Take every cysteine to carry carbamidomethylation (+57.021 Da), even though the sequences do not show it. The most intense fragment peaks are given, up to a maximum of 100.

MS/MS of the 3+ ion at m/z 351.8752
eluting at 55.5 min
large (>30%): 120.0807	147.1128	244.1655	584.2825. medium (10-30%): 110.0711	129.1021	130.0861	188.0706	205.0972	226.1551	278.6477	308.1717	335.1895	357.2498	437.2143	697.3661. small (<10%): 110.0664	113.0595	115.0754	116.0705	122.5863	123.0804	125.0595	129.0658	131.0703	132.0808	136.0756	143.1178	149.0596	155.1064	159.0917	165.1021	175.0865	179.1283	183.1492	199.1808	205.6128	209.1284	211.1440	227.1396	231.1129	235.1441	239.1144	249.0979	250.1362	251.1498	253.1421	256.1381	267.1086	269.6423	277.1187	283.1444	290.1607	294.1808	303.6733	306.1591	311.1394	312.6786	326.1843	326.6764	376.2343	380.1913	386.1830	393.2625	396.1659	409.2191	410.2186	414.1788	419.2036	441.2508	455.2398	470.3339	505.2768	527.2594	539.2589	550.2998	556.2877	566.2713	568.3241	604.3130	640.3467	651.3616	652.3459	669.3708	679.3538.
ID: GLHEFLIPK
Certainty: 0.99
PTMs: none
Formula: C51H80N12O12
Theoretical neutral mass: 1052.6019 Da
Mass error: +1.8 ppm
Explained intensity: 69%
Protein: phosphatidylinositol 3-kinase (EHI_095130, C4M4S6)
Location: 304-312
Protein's organism: Entamoeba histolytica
Precursor neutral mass: 1052.604 Da
Order not fixed by the main ion series: G1-H3
Ion assignments: 244.1655 y2, 120.0807 immonium F, 147.1128 y1, 584.2825 b5, 129.1021 y1-18, 437.2143 b4, 110.0711 immonium H, 697.3661 b6, 226.1551 y2-18, 130.0861 y1-17, 357.2498 y3, 308.1717 b3, 556.2877 a5, 669.3708 a6, 267.1086 int HE, 143.1178 a2, 122.5863 y2^2+, 414.1788 int HEF, 290.1607 b3-18, 566.2713 b5-18, 527.2594 int LHEF, 419.2036 b4-18, 396.1659 int HEF-18, 183.1492 int IP-28, 679.3538 b6-18, 211.1440 int IP, 179.1283 y3^2+, 409.2191 a4, 249.0979 int HE-18, 251.1498 int LH, 227.1396 y2-17, 239.1144 int HE-28, 470.3339 y4, 277.1187 int EF, 380.1913 int LHE

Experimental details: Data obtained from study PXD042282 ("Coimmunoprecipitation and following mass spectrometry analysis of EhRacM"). The biological source of the sample is Entamoeba histolytica HM-1:IMSS. DSP crosslinking, anti-HA agarose immunoprecipitation, HA-peptide elution; SP3 cleanup, reduction/alkylation, on-bead trypsin digestion; nanoLC C18 reverse-phase, Orbitrap Fusion Lumos DDA with HCD; Mascot/Scaffold search. Recorded for this sample: strain: HM-1:IMSS; material: trophozoites; genotype: empty vector (pEhEx-HA mock); treatment: DSP crosslinking; medium: BIS medium; extract: anti-HA co-immunoprecipitation eluate. The proteins underwent trypsin digestion. The measurements were made on Orbitrap Fusion Lumos.